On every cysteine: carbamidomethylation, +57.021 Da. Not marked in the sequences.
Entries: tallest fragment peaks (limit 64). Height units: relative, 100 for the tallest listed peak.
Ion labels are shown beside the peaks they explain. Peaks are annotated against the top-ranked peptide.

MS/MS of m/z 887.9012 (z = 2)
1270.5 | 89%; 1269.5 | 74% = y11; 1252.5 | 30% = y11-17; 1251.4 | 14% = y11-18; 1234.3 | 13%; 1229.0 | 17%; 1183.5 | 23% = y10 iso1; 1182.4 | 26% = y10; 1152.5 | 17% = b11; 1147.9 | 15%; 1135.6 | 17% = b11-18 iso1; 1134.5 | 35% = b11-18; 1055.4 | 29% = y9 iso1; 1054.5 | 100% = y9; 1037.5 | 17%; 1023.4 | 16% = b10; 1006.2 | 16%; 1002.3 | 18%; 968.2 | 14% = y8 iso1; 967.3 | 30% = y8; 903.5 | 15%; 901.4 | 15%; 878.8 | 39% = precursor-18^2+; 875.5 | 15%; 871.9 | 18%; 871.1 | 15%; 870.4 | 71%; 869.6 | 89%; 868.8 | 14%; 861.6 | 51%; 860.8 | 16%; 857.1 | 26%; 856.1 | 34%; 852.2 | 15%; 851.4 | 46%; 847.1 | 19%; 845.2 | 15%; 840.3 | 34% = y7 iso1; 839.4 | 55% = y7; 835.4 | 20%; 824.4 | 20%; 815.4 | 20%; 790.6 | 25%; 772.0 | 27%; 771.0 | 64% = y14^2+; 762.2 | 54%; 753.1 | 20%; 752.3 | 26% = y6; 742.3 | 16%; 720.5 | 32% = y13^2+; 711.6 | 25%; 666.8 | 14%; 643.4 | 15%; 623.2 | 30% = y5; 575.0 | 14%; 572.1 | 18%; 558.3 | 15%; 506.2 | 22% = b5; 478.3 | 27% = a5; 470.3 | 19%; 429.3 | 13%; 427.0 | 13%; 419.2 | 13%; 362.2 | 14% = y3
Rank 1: SFTGLSQSQSENM(ox)TNK
Conf.: 0.99
Also possible: none
Modified residues: oxidation on M13 | Chemical formula: C71H115N21O30S | Calculated mass: 1773.7839 Da | Mass error: +2.2 ppm | Share of listed intensity explained: 43% | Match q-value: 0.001 | From protein: Aspartate aminotransferase (KP509_20G012700, A0A8T2SEZ2) | Protein positions: 409-424 | Peptide ends: one end was not made by the enzyme | Order not fixed by the main ion series: S1-F2, G4-L5, N12-M13, T14-K16

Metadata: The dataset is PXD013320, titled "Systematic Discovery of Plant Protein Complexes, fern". The origin of the sample is Ceratopteris richardii. Recorded for this sample: run type: fraction series; material: frond extract; extract: native extract, size exclusion chromatography. Protein digestion was performed with trypsin. The mass spectrometer used for acquisition was Orbitrap Fusion. MS2 resolution: low (0.5 m/z tolerance).